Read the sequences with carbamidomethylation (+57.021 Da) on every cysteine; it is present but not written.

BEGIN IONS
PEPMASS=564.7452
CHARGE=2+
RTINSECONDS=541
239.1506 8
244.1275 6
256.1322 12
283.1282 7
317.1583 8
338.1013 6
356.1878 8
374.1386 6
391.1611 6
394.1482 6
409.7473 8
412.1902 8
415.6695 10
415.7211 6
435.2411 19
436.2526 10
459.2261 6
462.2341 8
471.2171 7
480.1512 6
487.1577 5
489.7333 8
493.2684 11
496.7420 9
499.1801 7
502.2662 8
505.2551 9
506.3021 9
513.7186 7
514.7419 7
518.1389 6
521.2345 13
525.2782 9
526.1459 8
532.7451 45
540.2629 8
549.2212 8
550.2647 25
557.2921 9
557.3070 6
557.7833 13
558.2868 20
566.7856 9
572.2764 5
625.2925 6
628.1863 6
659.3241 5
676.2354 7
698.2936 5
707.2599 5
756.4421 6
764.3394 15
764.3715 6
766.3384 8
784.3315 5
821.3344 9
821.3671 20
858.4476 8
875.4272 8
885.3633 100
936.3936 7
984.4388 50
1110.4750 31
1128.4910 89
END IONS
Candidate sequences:
- SGVGMM(ox)DCKK 60%
- SGVGM(ox)MDCKK 40%
The peaks do not settle the modification site.
Organism: Caulobacter vibrioides
What each peak is (first sequence):
y7	885.3633
p	1128.4910
y8	984.4388
p-CH4SO²⁺	532.7451
y4	550.2647
y7-CH4SO	821.3671
y3	435.2411
y9²⁺	521.2345
b7-H2O	676.2354
b3	244.1275

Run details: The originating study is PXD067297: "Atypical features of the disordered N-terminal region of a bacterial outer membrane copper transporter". In terms of species, the sample is from Caulobacter vibrioides NA1000. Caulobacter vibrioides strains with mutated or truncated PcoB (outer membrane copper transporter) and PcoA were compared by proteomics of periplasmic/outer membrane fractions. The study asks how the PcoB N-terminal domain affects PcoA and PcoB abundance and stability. Experimental condition: strain: NA1000; medium: PYE. Protease for the digest: trypsin. The mass spectrometer was timsTOF Pro.